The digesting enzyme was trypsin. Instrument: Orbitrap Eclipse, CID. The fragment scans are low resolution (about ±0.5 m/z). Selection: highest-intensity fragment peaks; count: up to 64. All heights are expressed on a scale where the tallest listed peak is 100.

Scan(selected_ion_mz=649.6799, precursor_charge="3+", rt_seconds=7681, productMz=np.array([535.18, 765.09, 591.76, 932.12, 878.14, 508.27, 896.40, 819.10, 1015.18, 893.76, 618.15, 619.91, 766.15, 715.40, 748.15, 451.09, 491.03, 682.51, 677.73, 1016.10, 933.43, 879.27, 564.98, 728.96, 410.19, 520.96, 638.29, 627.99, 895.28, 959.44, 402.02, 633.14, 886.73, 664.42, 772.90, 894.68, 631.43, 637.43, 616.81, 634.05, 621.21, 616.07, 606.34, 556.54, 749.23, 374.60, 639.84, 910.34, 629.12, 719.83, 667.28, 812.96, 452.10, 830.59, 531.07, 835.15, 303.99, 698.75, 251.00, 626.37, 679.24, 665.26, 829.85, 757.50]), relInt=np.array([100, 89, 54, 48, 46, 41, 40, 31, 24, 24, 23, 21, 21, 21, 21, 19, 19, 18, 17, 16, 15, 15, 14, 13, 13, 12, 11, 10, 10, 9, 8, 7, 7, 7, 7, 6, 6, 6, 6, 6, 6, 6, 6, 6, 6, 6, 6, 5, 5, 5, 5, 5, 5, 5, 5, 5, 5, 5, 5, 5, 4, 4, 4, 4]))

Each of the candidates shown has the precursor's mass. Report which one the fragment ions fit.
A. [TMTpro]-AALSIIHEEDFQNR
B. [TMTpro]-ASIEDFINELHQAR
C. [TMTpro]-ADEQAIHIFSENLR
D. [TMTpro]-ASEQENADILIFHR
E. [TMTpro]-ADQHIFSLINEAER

It's C: [TMTpro]-ADEQAIHIFSENLR. Matching b and y ions: 4 for A, 3 for B, 21 for C, 1 for D and 7 for E.

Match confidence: high, 99%
Peak labels:
402.02,y3
491.03,b2
508.27,y8^2
531.07,y4
535.18,b7^2
564.98,y9^2
591.76,b8^2
618.15,y5
619.91,b3
728.96,y12^2
748.15,b4
749.23,b4 isotope
765.09,y6
766.15,y6 isotope
819.10,b5
878.14,y7
879.27,y7 isotope
886.73,b13^2
932.12,b6
1015.18,y8
1016.10,y8 isotope